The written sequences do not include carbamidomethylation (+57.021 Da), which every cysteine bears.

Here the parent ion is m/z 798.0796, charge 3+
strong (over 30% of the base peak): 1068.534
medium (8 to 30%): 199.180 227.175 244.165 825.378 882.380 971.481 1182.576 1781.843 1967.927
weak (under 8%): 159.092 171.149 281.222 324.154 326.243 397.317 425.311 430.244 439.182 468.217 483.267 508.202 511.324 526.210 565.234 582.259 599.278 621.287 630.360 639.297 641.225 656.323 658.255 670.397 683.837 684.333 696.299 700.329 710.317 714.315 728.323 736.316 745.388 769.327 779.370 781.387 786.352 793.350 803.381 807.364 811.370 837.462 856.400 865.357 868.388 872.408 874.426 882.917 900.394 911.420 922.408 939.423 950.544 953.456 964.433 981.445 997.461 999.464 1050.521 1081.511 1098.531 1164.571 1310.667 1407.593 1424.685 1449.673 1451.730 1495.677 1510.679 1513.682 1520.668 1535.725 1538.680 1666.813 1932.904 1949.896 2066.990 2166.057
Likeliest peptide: LLVVWN[+0.9840]NQNKNPPEDSLWPK [80%]; or LLVVWNN[+0.9840]QNKNPPEDSLWPK [10%]; or LLVVWNNQN[+0.9840]KNPPEDSLWPK [5%]
From protein: Exostosin-2 (EXT2, Q93063); Residues: 485-504; Organism: Homo sapiens
Explained peaks, assuming the first: 159.092 = Imm-W | 199.180 = a2 | 227.175 = b2 | 244.165 = y2 | 324.154 = internal-PPE | 326.243 = b3 | 397.317 = a4 | 425.311 = b4 | 430.244 = y3 | 439.182 = internal-PPED | 526.210 = internal-PPEDS | 630.360 = y5 | 639.297 = internal-PPEDSL | 728.323 = internal-PEDSLW | 745.388 = y6 | 874.426 = y7 | 882.917 = y15-NH3++ | 971.481 = y8 | 1050.521 = y9-H2O | 1068.534 = y9 | 1164.571 = y10-H2O | 1182.576 = y10 | 1310.667 = y11 | 1666.813 = y14 | 1781.843 = y15 | 1949.896 = y16-H2O | 1967.927 = y16 | 2066.990 = y17 | 2166.057 = y18

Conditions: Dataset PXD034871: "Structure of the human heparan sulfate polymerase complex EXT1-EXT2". This one is from Homo sapiens. The peptides result from digestion with trypsin. The mass spectrometer was Q Exactive.